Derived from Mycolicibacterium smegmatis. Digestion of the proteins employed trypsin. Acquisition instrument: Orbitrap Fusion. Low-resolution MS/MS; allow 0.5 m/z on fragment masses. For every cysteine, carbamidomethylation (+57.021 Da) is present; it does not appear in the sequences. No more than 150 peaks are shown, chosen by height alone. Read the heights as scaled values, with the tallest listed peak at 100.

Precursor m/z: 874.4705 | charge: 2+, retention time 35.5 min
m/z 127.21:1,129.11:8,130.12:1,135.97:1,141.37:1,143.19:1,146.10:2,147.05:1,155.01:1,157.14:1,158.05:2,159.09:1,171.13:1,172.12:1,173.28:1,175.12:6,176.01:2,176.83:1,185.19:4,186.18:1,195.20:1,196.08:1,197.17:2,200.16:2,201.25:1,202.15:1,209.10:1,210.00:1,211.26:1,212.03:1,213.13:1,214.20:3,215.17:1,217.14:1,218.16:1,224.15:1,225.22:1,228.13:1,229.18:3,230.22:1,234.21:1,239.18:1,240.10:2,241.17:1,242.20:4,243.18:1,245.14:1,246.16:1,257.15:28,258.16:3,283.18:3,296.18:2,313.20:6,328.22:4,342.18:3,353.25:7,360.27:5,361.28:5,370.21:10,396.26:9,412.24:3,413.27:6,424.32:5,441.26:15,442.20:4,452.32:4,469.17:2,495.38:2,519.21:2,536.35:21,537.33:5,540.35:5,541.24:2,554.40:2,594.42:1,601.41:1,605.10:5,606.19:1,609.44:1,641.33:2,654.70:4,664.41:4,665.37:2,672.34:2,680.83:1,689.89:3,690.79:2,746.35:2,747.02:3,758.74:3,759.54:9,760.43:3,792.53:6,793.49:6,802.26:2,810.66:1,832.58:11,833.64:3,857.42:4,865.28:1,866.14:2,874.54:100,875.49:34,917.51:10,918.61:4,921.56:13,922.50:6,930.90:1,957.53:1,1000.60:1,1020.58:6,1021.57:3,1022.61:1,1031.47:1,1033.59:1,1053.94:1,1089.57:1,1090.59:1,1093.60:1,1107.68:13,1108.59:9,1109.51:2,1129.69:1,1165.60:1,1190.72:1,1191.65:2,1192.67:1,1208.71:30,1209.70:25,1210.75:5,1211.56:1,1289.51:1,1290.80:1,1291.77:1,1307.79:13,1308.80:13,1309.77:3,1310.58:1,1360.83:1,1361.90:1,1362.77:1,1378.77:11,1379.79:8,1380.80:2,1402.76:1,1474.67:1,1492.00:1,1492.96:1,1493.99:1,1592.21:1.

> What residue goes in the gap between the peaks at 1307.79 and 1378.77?
The gap equals 70.98 and corresponds to alanine (A), which has a residue mass of 71.04.

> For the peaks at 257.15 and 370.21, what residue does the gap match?
The gap amounts to 113.06; the matching residue is leucine or isoleucine (L/I) at residue mass 113.08.

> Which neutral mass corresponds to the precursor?
The calculation (m/z − 1.00728) × 2 returns 1746.926 Da.

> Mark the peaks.
129.11 is b2, 157.14 is y1-H2O, 158.05 is y1-NH3, 175.12 is y1, 229.18 is a3, 239.18 is b3-H2O, 240.10 is b3-NH3, 257.15 is b3, 342.18 is a4, 353.25 is b4-NH3, 370.21 is b4, 413.27 is a5, 424.32 is b5-NH3, 441.26 is b5, 442.20 is b5 isotope, 519.21 is y4-NH3, 536.35 is y4, 537.33 is y4 isotope, 540.35 is b6, 541.24 is b6 isotope, 554.40 is y9 2+, 605.10 is y10 2+, 641.33 is b7, 654.70 is y11 2+, 664.41 is y5, 665.37 is y5 isotope, 689.89 is y12 2+, 792.53 is y6, 921.56 is y7, 922.50 is y7 isotope, 1020.58 is y8, 1021.57 is y8 isotope, 1089.57 is y9-H2O, 1107.68 is y9, 1108.59 is y9 isotope, 1190.72 is y10-H2O, 1191.65 is y10-NH3, 1192.67 is y10-NH3 isotope, 1208.71 is y10, 1209.70 is y10 isotope, 1290.80 is y11-NH3, 1307.79 is y11, 1308.80 is y11 isotope, 1309.77 is b13, 1310.58 is b13 isotope, 1360.83 is y12-H2O, 1378.77 is y12, 1379.79 is y12 isotope, 1492.00 is y13, 1492.96 is y13 isotope

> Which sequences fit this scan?
GAQLAVTSVEQKPYTR
P(correct): 0.99